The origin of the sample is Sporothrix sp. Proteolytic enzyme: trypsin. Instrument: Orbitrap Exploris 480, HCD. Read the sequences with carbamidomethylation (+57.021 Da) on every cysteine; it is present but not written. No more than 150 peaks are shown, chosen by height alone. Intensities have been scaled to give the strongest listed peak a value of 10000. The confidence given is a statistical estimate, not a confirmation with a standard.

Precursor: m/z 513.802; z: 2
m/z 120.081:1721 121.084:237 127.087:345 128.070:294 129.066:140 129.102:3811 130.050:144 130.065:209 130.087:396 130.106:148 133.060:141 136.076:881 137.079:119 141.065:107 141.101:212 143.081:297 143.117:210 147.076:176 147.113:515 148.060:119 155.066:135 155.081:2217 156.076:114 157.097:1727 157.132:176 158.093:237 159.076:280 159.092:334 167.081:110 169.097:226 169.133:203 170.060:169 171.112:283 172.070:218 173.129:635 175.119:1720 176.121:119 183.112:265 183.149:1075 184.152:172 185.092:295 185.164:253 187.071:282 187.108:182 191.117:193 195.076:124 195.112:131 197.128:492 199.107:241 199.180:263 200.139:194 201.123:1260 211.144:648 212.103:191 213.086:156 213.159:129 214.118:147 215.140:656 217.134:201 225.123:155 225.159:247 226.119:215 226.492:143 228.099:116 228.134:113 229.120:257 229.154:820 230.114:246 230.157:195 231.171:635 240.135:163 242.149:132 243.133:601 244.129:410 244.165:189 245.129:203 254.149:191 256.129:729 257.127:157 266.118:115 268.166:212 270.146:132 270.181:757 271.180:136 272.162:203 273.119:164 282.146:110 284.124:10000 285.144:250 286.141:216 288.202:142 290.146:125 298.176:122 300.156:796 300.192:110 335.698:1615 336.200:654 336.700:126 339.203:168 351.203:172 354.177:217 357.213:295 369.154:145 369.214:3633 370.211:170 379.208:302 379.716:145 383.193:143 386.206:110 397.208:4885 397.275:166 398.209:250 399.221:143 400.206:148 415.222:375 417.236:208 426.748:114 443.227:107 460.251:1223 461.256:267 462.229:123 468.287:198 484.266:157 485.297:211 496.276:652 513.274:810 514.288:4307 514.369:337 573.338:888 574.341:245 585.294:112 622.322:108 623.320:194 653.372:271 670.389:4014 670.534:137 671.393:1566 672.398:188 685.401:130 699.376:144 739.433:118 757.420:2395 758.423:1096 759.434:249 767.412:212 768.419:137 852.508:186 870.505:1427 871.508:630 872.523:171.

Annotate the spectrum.
129.102: a(2); 157.097: b(2); 158.093: y(1)-17; 175.119: y(1); 176.121: y(1) iso1; 268.166: PLG internal; 270.181: b(3); 273.119: y(2)-17; 286.141: GID internal; 290.146: y(2); 298.176: LSP internal; 300.192: VLS internal; 335.698: y(6)(2+); 336.200: y(6)(2+) iso1; 336.700: y(6)(2+) iso2; 339.203: b(4)-18; 357.213: b(4); 370.211: y(7)-18(2+); 386.206: y(3)-17; 399.221: LGID internal; 426.748: y(8)-18(2+); 443.227: y(4)-17; 460.251: y(4); 461.256: y(4) iso1; 496.276: PLGID internal; 573.338: y(5); 574.341: y(5) iso1; 670.389: y(6); 671.393: y(6) iso1; 672.398: y(6) iso2; 757.420: y(7); 758.423: y(7) iso1; 870.505: y(8); 871.508: y(8) iso1

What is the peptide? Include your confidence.
#1 GVLSPLGIDR - very strong, 99%

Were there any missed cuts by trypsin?
The peptide contains none.